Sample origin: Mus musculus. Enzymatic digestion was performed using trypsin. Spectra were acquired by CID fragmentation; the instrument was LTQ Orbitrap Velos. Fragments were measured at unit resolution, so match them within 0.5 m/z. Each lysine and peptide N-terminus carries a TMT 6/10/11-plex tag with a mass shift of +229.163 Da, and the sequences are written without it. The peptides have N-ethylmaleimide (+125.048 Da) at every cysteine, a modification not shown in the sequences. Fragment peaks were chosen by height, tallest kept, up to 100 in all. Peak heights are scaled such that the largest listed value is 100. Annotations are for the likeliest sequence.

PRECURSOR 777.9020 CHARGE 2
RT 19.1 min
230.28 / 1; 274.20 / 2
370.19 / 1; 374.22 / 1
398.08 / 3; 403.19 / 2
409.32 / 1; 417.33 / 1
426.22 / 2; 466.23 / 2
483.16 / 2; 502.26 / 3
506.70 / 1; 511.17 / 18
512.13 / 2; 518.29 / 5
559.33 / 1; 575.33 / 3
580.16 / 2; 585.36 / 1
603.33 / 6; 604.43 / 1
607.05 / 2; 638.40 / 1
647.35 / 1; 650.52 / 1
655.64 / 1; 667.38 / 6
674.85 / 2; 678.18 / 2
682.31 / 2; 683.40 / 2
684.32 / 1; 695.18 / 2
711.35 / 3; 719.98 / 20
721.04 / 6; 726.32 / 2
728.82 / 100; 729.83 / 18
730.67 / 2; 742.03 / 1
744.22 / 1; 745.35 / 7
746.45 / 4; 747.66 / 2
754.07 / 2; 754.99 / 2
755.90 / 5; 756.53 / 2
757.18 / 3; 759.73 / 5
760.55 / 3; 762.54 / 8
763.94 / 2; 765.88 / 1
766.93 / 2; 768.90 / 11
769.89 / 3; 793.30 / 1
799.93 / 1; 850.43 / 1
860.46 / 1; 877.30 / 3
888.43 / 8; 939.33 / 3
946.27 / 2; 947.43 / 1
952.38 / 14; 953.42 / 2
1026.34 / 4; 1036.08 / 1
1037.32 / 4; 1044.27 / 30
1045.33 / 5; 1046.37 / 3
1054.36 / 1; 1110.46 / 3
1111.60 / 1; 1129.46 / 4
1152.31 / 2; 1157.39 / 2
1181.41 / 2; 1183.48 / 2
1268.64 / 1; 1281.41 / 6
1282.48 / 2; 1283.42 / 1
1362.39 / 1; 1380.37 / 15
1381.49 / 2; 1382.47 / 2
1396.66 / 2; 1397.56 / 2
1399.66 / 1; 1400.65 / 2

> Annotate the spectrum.
667.38 y7, 952.38 y10 +PGM, 1110.46 y12 +GT, 502.26 b4, 603.33 b5 +T, 888.43 b8 +PGM, 1129.46 b11 +PGS, 575.33 a5, 768.90 precursor-H2O++, 604.43 b5 isotope, 953.42 y10 isotope, 1111.60 y12 isotope

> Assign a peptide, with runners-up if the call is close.
GSAGTPGMPGSPGPR
Confidence: confident

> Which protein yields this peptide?
Collagen alpha-1(IV) chain (Col4a1, P02463), residues 1085 to 1099.

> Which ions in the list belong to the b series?
b4, b5, b8 and b11.

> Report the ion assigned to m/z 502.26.
Ion: b4. m/z: 502.26. Corresponds to the first 4 residues (GSAG), charge 1+.